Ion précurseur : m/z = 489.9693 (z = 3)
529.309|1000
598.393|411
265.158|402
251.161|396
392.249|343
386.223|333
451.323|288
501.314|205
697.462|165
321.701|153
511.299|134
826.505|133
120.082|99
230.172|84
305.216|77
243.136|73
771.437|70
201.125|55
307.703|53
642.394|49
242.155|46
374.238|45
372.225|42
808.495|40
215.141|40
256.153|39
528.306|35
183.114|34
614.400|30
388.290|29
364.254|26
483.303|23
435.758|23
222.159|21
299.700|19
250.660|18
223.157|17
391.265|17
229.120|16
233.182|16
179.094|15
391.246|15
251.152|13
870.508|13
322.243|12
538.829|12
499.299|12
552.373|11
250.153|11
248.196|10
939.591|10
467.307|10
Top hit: [TMTpro]-SHIEVFK[TMTpro] - 99%
Molecular formula: C56[13C]14H112N12[15N]4O17
Theoretical neutral mass: 1466.8742 Da
Precursor mass error: +8.0 ppm
Share of listed intensity explained: 82%
Backbone bonds with an ion: 6 of 6
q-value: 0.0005
Order not shown by the fragments: none
Interpreted peaks: 120.08 immonium F; 201.13 internal EV-CO; 215.14 internal IE-CO; 223.16 internal HI-CO; 229.12 internal EV; 243.14 internal IE; 251.15 internal HI; 256.15 b2-H2O^2+; 265.16 b2^2+; 299.70 y2^2+; 305.22 tag ion; 321.70 b3^2+; 364.25 a1; 386.22 b4^2+; 392.25 b1; 435.76 b5^2+; 451.32 y1; 501.31 a2; 511.30 b2-H2O; 529.31 b2; 538.83 y6^2+; 598.39 y2; 614.40 a3; 642.39 b3; 697.46 y3; 771.44 b4; 808.50 y4-H2O; 826.51 y4; 870.51 b5; 939.59 y5

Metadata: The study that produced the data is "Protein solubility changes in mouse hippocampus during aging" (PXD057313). Taxon: Mus musculus. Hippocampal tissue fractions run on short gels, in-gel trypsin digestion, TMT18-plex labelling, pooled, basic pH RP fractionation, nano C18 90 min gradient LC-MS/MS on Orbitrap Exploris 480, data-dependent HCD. Sample details: run type: fraction series; material: hippocampus; fraction: 6. Cleaved with trypsin. Mass spectrometer Orbitrap Exploris 480, fragmentation HCD.